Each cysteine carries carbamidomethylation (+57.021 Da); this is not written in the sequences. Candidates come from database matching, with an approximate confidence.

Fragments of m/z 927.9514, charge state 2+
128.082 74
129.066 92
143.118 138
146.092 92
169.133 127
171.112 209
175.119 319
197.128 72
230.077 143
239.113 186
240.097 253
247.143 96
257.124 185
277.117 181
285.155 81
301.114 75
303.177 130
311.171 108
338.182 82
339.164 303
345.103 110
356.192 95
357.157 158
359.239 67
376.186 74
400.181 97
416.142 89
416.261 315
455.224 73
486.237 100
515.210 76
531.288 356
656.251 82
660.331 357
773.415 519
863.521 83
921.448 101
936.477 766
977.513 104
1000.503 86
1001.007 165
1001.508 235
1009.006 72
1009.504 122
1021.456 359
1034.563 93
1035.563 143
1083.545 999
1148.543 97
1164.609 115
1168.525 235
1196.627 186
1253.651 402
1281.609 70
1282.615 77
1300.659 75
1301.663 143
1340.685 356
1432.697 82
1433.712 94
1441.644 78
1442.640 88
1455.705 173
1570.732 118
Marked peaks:
- 175.119: y1
- 303.177: y2
- 416.261: y3
- 531.288: y4
- 660.331: y5
- 773.415: y6
- 936.477: y7
- 1083.545: y8
- 1196.627: y9
- 1253.651: y10
- 1340.685: y11
- 1455.705: y12
- 1570.732: y13
- 171.112: b2
- 285.155: b3
- 400.181: b4
- 515.210: b5
- 143.118: a2
- 230.077: int ND
- 301.114: int AND
- 345.103: int NDD
- 416.142: int ANDD
Candidate peptides:
* VANDDSGLFYLEDLQR - 0.99
Modified residues: none; Chemical formula: C81H123N21O29; Theoretical neutral mass: 1853.8796 Da; Error: +4.7 ppm; Matched intensity: 54%; Cleavages seen: 14 of 15; Measured neutral mass: 1853.888 Da

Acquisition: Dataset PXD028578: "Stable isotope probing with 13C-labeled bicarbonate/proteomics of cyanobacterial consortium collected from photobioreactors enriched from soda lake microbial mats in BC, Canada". Stable isotope probing with 13C-bicarbonate combined with metaproteomics was used to follow carbon transfer from the cyanobacterium Candidatus Phormidium alkaliphilum to heterotrophic members of an alkaliphilic soda-lake consortium. Cultures from a stirred photobioreactor received 2% 13C bicarbonate under a 16:8 h light:dark cycle. Samples were taken initially and at the end of each day and night over two days. Conditions of this sample: organism: cyanobacterial consortium (Candidatus Phormidium alkaliphilum with heterotrophic bacteria); material: cell pellet; treatment: 13C-bicarbonate (2% 13C); setting: stirred photobioreactor, 16:8 h light:dark. Digestion of the proteins employed trypsin. Data were collected with HCD fragmentation on Q Exactive.